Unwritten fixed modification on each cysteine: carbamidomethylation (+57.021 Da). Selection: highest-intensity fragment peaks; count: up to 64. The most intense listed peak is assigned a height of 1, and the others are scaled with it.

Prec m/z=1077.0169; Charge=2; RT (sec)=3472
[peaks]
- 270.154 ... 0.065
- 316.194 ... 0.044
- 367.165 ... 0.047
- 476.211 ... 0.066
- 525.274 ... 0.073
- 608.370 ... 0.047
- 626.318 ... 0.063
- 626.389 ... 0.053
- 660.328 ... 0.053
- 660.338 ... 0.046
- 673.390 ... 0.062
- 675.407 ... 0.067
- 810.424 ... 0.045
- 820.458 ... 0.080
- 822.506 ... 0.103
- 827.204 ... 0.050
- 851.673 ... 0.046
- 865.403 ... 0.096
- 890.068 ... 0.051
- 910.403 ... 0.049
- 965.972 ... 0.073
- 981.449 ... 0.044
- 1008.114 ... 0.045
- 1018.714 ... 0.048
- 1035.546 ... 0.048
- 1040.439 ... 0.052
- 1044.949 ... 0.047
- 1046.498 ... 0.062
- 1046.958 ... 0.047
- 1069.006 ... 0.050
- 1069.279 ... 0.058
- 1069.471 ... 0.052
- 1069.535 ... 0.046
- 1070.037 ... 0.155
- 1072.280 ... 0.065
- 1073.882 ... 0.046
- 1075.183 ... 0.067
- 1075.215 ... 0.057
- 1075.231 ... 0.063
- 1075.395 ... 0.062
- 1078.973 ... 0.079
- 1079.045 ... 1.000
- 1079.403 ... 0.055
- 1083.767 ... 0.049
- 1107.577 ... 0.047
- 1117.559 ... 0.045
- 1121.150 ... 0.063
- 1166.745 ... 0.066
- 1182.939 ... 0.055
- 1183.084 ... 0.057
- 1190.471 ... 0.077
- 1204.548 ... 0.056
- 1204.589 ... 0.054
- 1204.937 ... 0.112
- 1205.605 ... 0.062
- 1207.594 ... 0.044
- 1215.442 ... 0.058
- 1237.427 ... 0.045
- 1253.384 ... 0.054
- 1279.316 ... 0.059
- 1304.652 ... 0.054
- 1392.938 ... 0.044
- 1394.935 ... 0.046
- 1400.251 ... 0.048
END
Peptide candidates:
1. FLYTTSWDM[Oxidation]ATFGEIVQK, 90%
Intensity explained: 8%
Cleavages seen: 5 of 17
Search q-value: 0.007
Neutral mass: 2152.019 Da
Order not fixed by the main ion series: F1-Y3, S6-T11, G13-K18
Peaks accounted for: 673.390 [y6]; 820.458 [y7]; 865.403 [y15(2+)]; 525.274 [b4]; 626.318 [b5]

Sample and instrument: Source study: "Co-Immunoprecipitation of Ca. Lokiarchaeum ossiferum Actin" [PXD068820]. The sample derives from Candidatus Lokiarchaeum ossiferum. Sample conditions: material: formaldehyde-crosslinked cell lysate; treatment: anti-Lokiactin antibody pull-down; extract: immunoprecipitation, on-bead digest. Protein cleavage by trypsin. The data come from timsTOF HT.